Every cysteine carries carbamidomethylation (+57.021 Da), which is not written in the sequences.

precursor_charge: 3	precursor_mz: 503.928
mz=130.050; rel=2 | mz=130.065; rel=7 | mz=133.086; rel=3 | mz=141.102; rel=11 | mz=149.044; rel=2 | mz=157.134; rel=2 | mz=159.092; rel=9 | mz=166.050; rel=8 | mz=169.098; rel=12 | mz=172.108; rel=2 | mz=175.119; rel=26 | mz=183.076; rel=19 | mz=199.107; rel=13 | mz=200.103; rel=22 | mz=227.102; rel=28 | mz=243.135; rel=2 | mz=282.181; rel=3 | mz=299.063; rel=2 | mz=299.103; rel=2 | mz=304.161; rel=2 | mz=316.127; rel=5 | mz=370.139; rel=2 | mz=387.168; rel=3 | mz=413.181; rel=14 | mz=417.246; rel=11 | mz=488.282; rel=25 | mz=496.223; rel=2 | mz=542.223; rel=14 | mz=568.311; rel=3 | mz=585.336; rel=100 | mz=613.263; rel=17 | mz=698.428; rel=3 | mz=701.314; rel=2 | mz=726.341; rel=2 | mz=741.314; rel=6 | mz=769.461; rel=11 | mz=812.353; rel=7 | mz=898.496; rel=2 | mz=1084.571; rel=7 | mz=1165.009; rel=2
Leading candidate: AQPEWEALPAIER (almost certain, 99%)
Formula: C68H104N18O21; Calculated mass: 1508.7623 Da; Intensity explained: 91%; Protein match: Lactaldehyde dehydrogenase (aldA, P25553); Measured neutral mass: 1508.762 Da; Residues whose order the peaks leave open: A1-Q2, P3-E4
Peaks accounted for: int(PA-CO) = 141.10, immonium W = 159.09, int(PA) = 169.10, a2 = 172.11, y1 = 175.12, b2-NH3 = 183.08, int(PE-CO) = 199.11, b2 = 200.10, int(PE) = 227.10, int(IE) = 243.14, int(ALP) = 282.18, y2 = 304.16, int(EW) = 316.13, int(WEA) = 387.17, int(PEW) = 413.18, y3 = 417.25, y4 = 488.28, int(PEWE) = 542.22, y5-NH3 = 568.31, y5 = 585.34, int(PEWEA) = 613.26, y6 = 698.43, int(PEWEAL) = 726.34, b6 = 741.31, y7 = 769.46, b7 = 812.35, y8 = 898.50, y9 = 1084.57

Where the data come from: Derived from Escherichia coli. Recorded for this sample: run type: fraction series; material: cells; pool: peptides of all growth temperatures (37°C and 42°C); extract: high pH reversed-phase peptide fraction. Proteolysis: trypsin. Acquired on Q Exactive.